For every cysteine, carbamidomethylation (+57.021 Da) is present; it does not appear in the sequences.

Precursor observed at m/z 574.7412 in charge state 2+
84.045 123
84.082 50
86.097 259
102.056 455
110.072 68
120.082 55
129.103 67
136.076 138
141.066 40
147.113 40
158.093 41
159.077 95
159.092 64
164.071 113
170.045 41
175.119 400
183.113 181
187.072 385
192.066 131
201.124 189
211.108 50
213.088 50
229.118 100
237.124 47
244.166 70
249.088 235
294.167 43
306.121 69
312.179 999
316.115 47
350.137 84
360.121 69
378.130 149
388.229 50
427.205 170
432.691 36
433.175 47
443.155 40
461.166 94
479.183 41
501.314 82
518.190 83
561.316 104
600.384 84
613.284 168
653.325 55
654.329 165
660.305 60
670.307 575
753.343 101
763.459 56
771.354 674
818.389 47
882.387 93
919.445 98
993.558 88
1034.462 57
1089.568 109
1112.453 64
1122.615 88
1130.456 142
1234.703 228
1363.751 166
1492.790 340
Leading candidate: (+27.99)-YGETGWDHR, probability 0.90
Formula: C50H65N15O17 | Calculated mass: 1147.4683 Da | Bonds covered: 8 of 8 | Precursor neutral mass: 1147.468 Da
Marked peaks: y(1) 175.119 | y(2) 312.179 | y(3) 427.205 | y(4) 613.284 | y(5) 670.307 | y(6) 771.354 | b(1) 192.066 | b(2) 249.088 | b(3) 378.130 | b(4) 479.183 | y(1)-17 158.093 | y(2)-18 294.167 | y(6)-18 753.343 | y(7)-18 882.387 | b(3)-18 360.121 | b(4)-18 461.166 | b(5)-18 518.190 | a(1) 164.071 | a(3) 350.137 | internal TG-18 141.066 | internal TG 159.077 | internal GE 187.072 | immonium E-18 84.045 | immonium E 102.056 | immonium H 110.072 | immonium Y 136.076 | immonium W 159.092

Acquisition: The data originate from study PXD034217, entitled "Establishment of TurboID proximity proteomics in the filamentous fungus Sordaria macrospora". Material from Sordaria macrospora was analysed. Sample details: material: mycelium; medium: Sordaria Westergaard's medium with 50 nM biotin and 40 mg/L arginine; time: 4 days growth; treatment: biotin boost 10 µM, 30 min; extract: biotin affinity purification (Strep-Tactin). Digestion was done with trypsin. Instrument used: Q Exactive HF. Charge deconvolution was applied to those fragments whose charge was readable.